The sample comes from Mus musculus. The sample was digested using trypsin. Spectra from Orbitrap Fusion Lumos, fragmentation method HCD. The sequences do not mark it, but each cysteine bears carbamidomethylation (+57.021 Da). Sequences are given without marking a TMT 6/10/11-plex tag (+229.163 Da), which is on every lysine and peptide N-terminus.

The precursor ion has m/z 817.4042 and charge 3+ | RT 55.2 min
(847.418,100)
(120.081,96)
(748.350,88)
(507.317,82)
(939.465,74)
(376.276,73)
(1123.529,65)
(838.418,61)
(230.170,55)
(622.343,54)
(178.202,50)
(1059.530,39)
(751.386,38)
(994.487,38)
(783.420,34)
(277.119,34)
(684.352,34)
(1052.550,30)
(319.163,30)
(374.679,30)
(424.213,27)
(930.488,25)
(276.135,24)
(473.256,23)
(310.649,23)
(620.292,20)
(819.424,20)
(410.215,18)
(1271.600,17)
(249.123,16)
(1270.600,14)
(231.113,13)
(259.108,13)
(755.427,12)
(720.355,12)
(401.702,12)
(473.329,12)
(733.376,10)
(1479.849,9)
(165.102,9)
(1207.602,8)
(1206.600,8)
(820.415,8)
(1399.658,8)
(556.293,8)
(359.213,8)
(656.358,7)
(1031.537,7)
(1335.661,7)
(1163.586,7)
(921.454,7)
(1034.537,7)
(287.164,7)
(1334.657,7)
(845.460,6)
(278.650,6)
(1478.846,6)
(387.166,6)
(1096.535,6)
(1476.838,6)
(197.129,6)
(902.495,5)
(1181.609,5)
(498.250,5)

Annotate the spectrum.
376.276 = y1, 507.317 = y2, 622.343 = y3, 751.386 = y4, 838.418 = y5, 939.465 = y6, 1052.550 = y7, 359.213 = b1, 473.256 = b2, 620.292 = b3, 748.350 = b4, 847.418 = b5, 994.487 = b6, 1123.529 = b7, 1270.600 = b8, 733.376 = y4-H2O, 820.415 = y5-H2O, 921.454 = y6-H2O, 1034.537 = y7-H2O, 1163.586 = y8-NH3, 720.355 = y10-NH3++, 556.293 = b3-CH4SO, 684.352 = b4-CH4SO, 783.420 = b5-CH4SO, 930.488 = b6-CH4SO, 1059.530 = b7-CH4SO, 1206.600 = b8-CH4SO, 1334.657 = b9-CH4SO, 819.424 = a5, 249.123 = internal-FE-CO, 259.108 = internal-FE-H2O, 276.135 = internal-FQ, 277.119 = internal-FE, 120.081 = immonium F, 230.170 = tag ion, 1207.602 = b8-CH4SO M+1, 1271.600 = b8 M+1, 1335.661 = b9-CH4SO M+1

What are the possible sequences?
ENM(ox)QVFEFQLTSEDMK
Estimated confidence: almost certain

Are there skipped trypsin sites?
None were missed.

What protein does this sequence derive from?
Estradiol 17 beta-dehydrogenase 5 (Akr1c6, P70694), residues 279 to 294.